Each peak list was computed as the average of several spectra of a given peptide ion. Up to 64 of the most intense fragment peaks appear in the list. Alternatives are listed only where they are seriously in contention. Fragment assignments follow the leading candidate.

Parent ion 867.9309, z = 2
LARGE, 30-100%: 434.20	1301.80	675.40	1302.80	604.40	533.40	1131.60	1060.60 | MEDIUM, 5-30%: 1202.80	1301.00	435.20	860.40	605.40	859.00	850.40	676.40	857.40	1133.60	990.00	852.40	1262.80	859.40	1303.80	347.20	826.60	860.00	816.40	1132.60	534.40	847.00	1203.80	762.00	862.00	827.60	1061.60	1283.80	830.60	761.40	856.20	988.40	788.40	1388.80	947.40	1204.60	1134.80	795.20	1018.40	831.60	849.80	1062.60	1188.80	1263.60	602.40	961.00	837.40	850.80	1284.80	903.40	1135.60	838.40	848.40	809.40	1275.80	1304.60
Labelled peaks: 434.20 [y_4] | 1301.80 [b_12] | 675.40 [y_7] | 1302.80 [b_12 isotope] | 604.40 [y_6] | 533.40 [y_5] | 1131.60 [b_10] | 1060.60 [b_9] | 1202.80 [b_11] | 435.20 [y_4 isotope] | 605.40 [y_6 isotope] | 859.00 [p-H2O(2+)] | 676.40 [y_7 isotope] | 1133.60 [y_11] | 347.20 [y_3] | 1132.60 [b_10 isotope] | 534.40 [y_5 isotope] | 1203.80 [b_11 isotope] | 762.00 [y_14(2+)] | 1061.60 [b_9 isotope] | 1283.80 [b_12-H2O] | 788.40 [y_8] | 1388.80 [b_13] | 947.40 [b_8] | 602.40 [b_5] | 1284.80 [b_12-H2O isotope] | 903.40 [y_9]
Peptide call: VIFLEDDDIAAVSDGR [99%]
Formula: C75H119N19O28; Calculated monoisotopic mass: 1733.8472 Da; Explained intensity: 59%; Cleavages seen: 9 of 15; Order not shown by the fragments: V1-I2, F3-E5, D14-R16

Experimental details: The origin of the sample is Danio rerio. Fragmentation mode: CID. Fragment m/z values are accurate only to about 0.5.